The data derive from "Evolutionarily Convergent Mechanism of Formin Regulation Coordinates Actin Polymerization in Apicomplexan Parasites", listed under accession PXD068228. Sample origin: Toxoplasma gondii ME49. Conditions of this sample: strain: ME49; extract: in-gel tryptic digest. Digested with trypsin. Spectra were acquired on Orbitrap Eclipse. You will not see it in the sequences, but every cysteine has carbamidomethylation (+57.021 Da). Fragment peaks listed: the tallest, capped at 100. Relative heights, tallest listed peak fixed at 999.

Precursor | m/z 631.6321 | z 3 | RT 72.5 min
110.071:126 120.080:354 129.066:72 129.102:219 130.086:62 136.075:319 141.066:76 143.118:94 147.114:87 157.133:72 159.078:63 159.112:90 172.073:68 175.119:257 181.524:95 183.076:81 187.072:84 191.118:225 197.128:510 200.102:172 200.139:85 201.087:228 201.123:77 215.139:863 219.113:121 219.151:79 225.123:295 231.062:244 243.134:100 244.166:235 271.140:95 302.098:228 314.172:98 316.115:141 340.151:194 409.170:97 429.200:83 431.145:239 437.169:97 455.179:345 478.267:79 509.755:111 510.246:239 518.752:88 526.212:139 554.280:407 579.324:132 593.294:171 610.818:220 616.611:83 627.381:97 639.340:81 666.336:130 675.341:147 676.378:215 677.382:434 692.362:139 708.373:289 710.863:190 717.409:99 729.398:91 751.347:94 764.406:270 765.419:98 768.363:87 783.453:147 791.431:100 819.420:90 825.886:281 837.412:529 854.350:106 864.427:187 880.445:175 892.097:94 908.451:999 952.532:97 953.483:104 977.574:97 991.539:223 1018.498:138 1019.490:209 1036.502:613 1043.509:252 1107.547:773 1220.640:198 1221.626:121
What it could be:
1. ELDDAEIAQAEEEFKR (99%)
Modifications: none; Calculated monoisotopic mass: 1891.8800 Da; Backbone bonds with an ion: 12 of 15; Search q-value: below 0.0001; From protein: XPA binding protein 2 family protein (TGME49_305240, A0A125YX83); Location: 836-851; Precursor neutral mass: 1891.874 Da
Peak annotations: 175.119 -> y1 | 579.324 -> y4 | 708.373 -> y5 | 837.412 -> y6 | 908.451 -> y7 | 1036.502 -> y8 | 518.752 -> y8++ | 1107.547 -> y9 | 554.280 -> y9++ | 1220.640 -> y10 | 610.818 -> y10++ | 675.341 -> y11++ | 710.863 -> y12++ | 768.363 -> y13++ | 825.886 -> y14++ | 243.134 -> b2 | 1018.498 -> y8-H2O | 1019.490 -> y8-NH3 | 509.755 -> y8-H2O++ | 510.246 -> y8-NH3++ | 666.336 -> y11-H2O++ | 225.123 -> b2-H2O | 340.151 -> b3-H2O | 455.179 -> b4-H2O | 526.212 -> b5-H2O | 215.139 -> a2 | 159.078 -> int(DA-CO) | 183.076 -> int(AE-H2O) | 187.072 -> int(DA) | 200.102 -> int(AQ) | 201.087 -> int(AE) | 231.062 -> int(DD) | 271.140 -> int(AQA) | 302.098 -> int(DDA) | 314.172 -> int(AEI) | 316.115 -> int(DAE) | 429.200 -> int(DAEI) | 431.145 -> int(DDAE) | 120.080 -> imm. F